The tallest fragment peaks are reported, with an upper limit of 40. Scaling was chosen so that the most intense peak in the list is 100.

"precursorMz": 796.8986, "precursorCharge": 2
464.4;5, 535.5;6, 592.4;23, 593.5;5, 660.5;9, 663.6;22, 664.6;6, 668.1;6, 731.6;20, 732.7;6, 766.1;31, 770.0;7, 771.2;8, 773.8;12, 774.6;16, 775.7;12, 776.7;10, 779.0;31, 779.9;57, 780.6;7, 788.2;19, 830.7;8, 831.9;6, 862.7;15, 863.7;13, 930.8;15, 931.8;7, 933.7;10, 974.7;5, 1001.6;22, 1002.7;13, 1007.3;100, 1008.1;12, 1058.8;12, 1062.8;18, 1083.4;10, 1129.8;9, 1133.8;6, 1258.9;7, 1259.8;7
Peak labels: 464.4 y4, 535.5 y5, 592.4 y6, 663.6 y7, 862.7 y9, 933.7 y10, 1062.8 y11, 1133.8 y12, 660.5 b7, 731.6 b8, 930.8 b10, 1001.6 b11, 1058.8 b12, 1129.8 b13, 1258.9 b14, 774.6 y8-NH3 or a9, 788.2 p-H2O 2+, 593.5 y6 13C, 664.6 y7 13C, 732.7 b8 13C, 931.8 b10 13C, 1002.7 b11 13C, 1259.8 b14 13C
Peptide: AFVAAAEAAQAGAESTK (99%)
Molecular formula: C68H109N19O25
Calculated monoisotopic mass: 1591.7842 Da
Mass error: -1.0 ppm
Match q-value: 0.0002
Observed mass: 1591.783 Da
Residues whose order the peaks leave open: A1-A5, A9-Q10, S15-K17

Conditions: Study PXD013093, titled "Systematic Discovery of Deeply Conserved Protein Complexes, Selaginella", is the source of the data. The sample was obtained from Selaginella moellendorffii. Recorded for this sample: run type: fraction series; material: green tissue; extract: native protein extract, size exclusion chromatography; fraction: SEC fraction 03. The digest was prepared with trypsin. Spectra were acquired on Orbitrap Fusion Lumos. Fragment masses are of low resolution, good to about 0.5 m/z.